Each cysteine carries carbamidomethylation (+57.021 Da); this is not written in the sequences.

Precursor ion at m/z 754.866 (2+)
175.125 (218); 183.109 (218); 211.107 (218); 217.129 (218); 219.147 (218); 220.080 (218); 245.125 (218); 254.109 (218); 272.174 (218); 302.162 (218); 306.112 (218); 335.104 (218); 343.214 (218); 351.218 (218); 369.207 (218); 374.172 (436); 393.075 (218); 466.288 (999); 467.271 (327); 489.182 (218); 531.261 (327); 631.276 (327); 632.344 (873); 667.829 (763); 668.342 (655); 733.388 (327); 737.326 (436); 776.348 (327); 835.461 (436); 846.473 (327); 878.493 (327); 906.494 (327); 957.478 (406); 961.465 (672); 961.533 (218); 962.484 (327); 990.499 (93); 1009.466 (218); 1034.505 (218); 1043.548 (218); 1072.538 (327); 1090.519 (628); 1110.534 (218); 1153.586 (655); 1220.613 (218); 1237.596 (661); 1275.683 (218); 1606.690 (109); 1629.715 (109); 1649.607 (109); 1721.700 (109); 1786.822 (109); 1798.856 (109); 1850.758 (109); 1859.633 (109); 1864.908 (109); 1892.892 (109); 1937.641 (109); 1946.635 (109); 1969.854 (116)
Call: SSPFEDLTTENLR - high
Mods: none
Monoisotopic mass: 1507.7155 Da
Interpreted peaks: {"254.109": "b3-H2O", "374.172": "PFE internal", "632.344": "y5", "667.829": "y11++", "733.388": "y6", "776.348": "b7", "846.473": "y7", "1072.538": "y9-H2O", "1090.519": "y9", "1237.596": "y10"}

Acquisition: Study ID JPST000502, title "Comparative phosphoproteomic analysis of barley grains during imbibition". The digest was prepared with trypsin. Note that the instrument was TripleTOF 5600.